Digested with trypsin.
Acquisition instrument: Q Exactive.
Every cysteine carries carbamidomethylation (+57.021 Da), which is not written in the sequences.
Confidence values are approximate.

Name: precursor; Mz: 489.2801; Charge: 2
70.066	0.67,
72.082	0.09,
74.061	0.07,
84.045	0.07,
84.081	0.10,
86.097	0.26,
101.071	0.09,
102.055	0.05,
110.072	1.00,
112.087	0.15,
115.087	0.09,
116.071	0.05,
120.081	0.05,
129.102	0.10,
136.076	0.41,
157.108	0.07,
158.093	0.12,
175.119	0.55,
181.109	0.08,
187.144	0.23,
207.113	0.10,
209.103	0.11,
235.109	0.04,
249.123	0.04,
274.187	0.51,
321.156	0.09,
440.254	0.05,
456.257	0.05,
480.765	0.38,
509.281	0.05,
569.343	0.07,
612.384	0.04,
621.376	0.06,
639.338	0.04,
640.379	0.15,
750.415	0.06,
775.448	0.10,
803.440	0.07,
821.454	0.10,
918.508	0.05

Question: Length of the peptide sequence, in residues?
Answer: 8 residues in total.

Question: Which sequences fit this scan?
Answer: RAEVLAYR [99%]

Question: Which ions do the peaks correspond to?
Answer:
Imm-V: 72.082
Imm-E-H2O: 84.045
Imm-L/I: 86.097
Imm-E: 102.055
Imm-R-NH3: 112.087
Imm-Y: 136.076
y1-H2O: 157.108
y1-NH3: 158.093
y1: 175.119
y2-NH3: 321.156
b4: 456.257
parent-NH3²⁺: 480.765
b5: 569.343
a6: 612.384
y5: 621.376
b6: 640.379
y6: 750.415
a7: 775.448
b7: 803.440
y7: 821.454

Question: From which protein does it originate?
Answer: Leucine--tRNA ligase (leuS, Q1D544), residues 279 to 286.

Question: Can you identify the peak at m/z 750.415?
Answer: Ion: y6. m/z: 750.415. Corresponds to the last 6 residues (EVLAYR), charge 1+.

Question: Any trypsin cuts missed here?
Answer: No cut occurred after R1, so the count is 1.